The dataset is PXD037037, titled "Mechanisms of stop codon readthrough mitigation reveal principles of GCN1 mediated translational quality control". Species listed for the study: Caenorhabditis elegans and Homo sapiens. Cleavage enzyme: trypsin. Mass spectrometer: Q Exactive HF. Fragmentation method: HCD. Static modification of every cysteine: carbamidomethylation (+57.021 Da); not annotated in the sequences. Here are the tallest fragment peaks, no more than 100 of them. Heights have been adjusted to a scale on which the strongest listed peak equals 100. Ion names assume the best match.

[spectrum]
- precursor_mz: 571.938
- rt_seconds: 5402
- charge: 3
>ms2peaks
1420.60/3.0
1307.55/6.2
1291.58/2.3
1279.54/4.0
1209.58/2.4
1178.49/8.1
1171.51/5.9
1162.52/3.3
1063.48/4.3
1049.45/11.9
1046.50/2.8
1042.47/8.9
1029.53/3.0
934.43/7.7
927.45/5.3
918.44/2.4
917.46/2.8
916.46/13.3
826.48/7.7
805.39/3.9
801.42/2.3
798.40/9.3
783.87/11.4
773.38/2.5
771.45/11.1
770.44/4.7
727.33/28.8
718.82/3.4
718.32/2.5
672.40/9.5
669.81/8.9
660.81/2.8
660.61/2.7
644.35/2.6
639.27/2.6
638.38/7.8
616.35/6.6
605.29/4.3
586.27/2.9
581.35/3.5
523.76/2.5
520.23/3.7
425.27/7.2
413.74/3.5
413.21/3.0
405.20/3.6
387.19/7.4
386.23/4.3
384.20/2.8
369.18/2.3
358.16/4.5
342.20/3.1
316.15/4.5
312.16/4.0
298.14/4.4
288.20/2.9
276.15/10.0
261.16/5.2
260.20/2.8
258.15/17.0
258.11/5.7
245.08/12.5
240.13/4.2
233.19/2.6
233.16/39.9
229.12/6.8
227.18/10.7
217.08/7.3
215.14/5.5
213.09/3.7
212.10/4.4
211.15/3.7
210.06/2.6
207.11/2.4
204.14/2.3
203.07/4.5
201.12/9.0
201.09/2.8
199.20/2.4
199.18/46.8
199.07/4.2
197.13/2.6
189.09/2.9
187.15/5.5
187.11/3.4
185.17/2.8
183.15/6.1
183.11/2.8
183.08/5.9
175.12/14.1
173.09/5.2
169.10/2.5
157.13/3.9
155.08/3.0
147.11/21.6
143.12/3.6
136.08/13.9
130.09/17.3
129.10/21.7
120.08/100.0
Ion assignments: 120.08 immonium F, 129.10 y1-18, 130.09 y1-17, 136.08 immonium Y, 147.11 y1, 201.12 internal LD-28, 217.08 internal DE-28, 229.12 internal LD, 233.16 a2, 245.08 internal DE, 258.15 y2-18, 261.16 b2, 276.15 y2, 358.16 internal LDE, 387.19 y3-18, 405.20 y3, 520.23 y4, 523.76 y8^2, 605.29 y9^2, 660.81 y10-18^2, 669.81 y10^2, 718.32 y11-18^2, 718.82 y11-17^2, 727.33 y11^2, 783.87 y12^2, 918.44 y7, 1209.58 y9, 1291.58 b10-18
Sequence: FLDEYQRLEDEEK
Chance of being right: 99%
Modifications: none | Calculated mass: 1712.7893 Da | Intensity explained: 49% | Backbone bonds with an ion: 10 of 12 | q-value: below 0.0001 | From protein: Uncharacterized protein B0035.15 (B0035.15, Q17439) | Protein's organism: Caenorhabditis elegans | Precursor neutral mass: 1712.792 Da | Residues whose order the peaks leave open: R7-E9